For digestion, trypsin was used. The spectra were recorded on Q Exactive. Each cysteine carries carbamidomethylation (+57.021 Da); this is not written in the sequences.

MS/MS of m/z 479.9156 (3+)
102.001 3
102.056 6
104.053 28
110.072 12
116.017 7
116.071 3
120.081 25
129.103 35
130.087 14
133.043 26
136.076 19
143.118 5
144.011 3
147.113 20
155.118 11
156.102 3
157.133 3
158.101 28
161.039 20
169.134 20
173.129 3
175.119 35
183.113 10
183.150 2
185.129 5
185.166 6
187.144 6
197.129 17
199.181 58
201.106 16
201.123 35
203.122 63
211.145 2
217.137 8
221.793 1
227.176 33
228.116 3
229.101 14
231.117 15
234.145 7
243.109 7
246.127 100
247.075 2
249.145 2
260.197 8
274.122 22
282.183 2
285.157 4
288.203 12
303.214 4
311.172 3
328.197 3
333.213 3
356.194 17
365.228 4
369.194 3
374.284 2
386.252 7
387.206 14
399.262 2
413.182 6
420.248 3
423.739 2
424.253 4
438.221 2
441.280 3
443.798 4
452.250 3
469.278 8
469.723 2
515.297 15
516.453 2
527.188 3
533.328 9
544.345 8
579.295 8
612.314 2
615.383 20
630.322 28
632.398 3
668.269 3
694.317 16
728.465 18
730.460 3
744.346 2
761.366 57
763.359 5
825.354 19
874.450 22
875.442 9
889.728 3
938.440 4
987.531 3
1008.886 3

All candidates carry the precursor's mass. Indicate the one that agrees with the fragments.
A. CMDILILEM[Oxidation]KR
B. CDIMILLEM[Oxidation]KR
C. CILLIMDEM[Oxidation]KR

C; CILLIMDEM[Oxidation]KR. Matches among the b and y ions: 3 for A, 3 for B and 10 for C.

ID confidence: 99%
Ion assignments:
| m/z | ion |
|---|---|
| 102.056 | imm(E) |
| 104.053 | imm(M) |
| 133.043 | a1 |
| 175.119 | y1 |
| 246.127 | a2 |
| 274.122 | b2 |
| 303.214 | y2 |
| 369.194 | b3-H2O |
| 386.252 | y3-CH4SO |
| 387.206 | b3 |
| 413.182 | y6^2+ |
| 469.723 | y7^2+ |
| 579.295 | y4 |
| 630.322 | y5-CH4SO |
| 694.317 | y5 |
| 825.354 | y6 |
| 874.450 | y7-CH4SO |
| 938.440 | y7 |
| 987.531 | y8-CH4SO |